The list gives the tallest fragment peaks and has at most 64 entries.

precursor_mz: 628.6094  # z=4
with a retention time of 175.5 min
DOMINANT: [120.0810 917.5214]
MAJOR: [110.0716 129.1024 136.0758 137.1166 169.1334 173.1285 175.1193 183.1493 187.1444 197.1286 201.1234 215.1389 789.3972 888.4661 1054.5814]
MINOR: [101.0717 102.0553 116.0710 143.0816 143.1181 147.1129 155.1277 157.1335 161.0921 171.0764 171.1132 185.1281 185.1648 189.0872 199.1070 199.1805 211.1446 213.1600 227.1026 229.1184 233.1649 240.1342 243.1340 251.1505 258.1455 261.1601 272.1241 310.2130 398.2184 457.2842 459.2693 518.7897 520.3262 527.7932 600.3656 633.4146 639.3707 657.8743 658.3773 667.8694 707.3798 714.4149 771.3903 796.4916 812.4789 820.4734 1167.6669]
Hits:
1) STTLEKEVPVIFIHPLNTGLFR | confident
PTMs: none
Chemical formula: C117H187N29O32
Error: +7.5 ppm
Bond coverage: 11 of 21
Taxon: Homo sapiens
Explained peaks:
  102.0553 E immonium
  110.0716 H immonium
  120.0810 F immonium
  143.1181 int GL-CO
  161.0921 a(2)
  169.1334 int VP-CO
  171.0764 b(2)-H2O
  171.1132 int GL
  175.1193 y(1)
  183.1493 int PL-CO
  185.1648 int VI-CO
  187.1444 int TL-CO
  189.0872 b(2)
  197.1286 int VP
  201.1234 int EV-CO
  211.1446 int PL
  213.1600 int VI
  215.1389 int TL
  229.1184 int EV
  233.1649 int IF-CO
  240.1342 int EK-H2O
  243.1340 int LE
  251.1505 int IH
  258.1455 int EK
  261.1601 int IF
  272.1241 b(3)-H2O
  310.2130 int PVI
  398.2184 int FIH
  457.2842 int PVIF
  459.2693 y(8)^2+
  518.7897 y(9)-H2O^2+
  527.7932 y(9)^2+
  657.8743 y(11)^2+
  658.3773 y(11)^2+ M+1
  707.3798 y(6)
  714.4149 y(12)^2+
  771.3903 b(7)-H2O
  789.3972 b(7)
  812.4789 y(14)^2+
  820.4734 y(7)
  888.4661 b(8)
  917.5214 y(8)
  1054.5814 y(9)
  1167.6669 y(10)

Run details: Sample organism: Homo sapiens. Sample details: material: breast tumour tissue (FFPE) spiked with super-SILAC mix. Protein cleavage by trypsin. The peptide ions were fragmented by HCD.